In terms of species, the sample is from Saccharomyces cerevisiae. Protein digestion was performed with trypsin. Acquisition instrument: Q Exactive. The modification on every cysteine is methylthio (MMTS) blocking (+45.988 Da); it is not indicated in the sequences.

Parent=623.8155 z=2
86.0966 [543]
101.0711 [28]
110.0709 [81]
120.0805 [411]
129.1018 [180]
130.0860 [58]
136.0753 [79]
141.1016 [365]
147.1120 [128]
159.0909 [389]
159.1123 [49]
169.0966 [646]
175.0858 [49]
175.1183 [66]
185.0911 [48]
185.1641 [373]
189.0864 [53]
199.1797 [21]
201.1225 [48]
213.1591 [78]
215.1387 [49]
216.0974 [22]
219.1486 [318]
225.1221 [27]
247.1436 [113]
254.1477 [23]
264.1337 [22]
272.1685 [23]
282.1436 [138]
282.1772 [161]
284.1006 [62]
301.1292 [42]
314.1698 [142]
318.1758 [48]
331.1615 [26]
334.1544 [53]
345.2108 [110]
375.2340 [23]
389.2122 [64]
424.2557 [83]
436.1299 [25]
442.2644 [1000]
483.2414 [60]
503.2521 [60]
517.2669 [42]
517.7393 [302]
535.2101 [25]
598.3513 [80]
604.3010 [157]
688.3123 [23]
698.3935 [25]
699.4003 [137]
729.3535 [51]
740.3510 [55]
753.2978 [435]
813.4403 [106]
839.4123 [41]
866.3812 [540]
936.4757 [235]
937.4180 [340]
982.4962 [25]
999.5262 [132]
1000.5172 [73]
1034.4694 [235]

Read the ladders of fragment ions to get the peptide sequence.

The precursor sits at m/z 623.8155 with charge 2+, so the neutral mass is 1245.616 Da.

For the y series, read from the C-terminus and start from water plus a proton (19.018):
y1 147.1120: +128.0942 = K
y3 318.1758: +171.0638 = possibly G + N (order not shown)
y4 389.2122: +71.0364 = A
y5 503.2521: +114.0399 = N
y6 604.3010: +101.0489 = T
y7 753.2978: +148.9968 = C(+45.99)
y8 866.3812: +113.0834 = L/I
y9 937.4180: +71.0368 = A
y10 1034.4694: +97.0514 = P
How far from the last y ion to MH+? 212.15 = possibly L/I + V (order not shown)

That gives <gap 212.15>PALCTNA<gap 171.0638>K; these steps do not settle the rest. I and L are not distinguished.

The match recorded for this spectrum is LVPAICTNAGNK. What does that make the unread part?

212.15 = LV (calculated 212.152)
171.0638 = GN (calculated 171.064)
The whole peptide comes to 1245.621 Da, against 1245.616 measured.

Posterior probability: 99%
Annotation:
86.0966  immonium L/I
129.1018  y1-H2O
130.0860  y1-NH3
147.1120  y1
185.1641  a2
213.1591  b2
282.1772  internal-PAI
318.1758  y3
389.2122  y4
436.1299  internal-CTNA
503.2521  y5
517.7393  y10++
604.3010  y6
753.2978  y7
866.3812  y8
937.4180  y9
1034.4694  y10